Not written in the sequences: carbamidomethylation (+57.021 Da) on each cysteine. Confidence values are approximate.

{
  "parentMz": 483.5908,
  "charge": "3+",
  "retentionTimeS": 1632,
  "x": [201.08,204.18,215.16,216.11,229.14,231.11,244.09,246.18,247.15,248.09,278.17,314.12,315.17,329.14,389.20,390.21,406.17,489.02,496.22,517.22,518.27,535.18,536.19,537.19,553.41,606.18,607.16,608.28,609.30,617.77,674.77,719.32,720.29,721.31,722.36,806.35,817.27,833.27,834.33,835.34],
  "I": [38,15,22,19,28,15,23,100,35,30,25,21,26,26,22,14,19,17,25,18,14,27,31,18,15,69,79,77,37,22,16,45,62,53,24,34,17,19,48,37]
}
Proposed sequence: TLEEGLSSDRITK, 99%
Mods: none
Calculated mass: 1447.7518 Da
Bond coverage: 8 of 12
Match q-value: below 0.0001
Protein: Homoserine dehydrogenase (hom, P19582)
Residues: 141-153
Species: Bacillus subtilis
Order taken from the database: G5-L6, R10-K13
Fragment assignments: y6 719.32; y7 806.35; y11++ 617.77; b2 215.16; y4 517.22; b8 817.27; y9++ 489.02; y12++ 674.77; y10++ 553.41; y2-NH3 231.11

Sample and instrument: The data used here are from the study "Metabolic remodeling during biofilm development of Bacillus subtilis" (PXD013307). Material from Bacillus subtilis subsp. subtilis NCIB 3610 = ATCC 6051 = DSM 10 was analysed. Experimental condition: strain: NCIB 3610; material: pellicle biofilm cells; time: 32 h. Cleavage enzyme: trypsin. Ion dissociation was performed by HCD. Expect fragment mass errors of up to 0.5 m/z.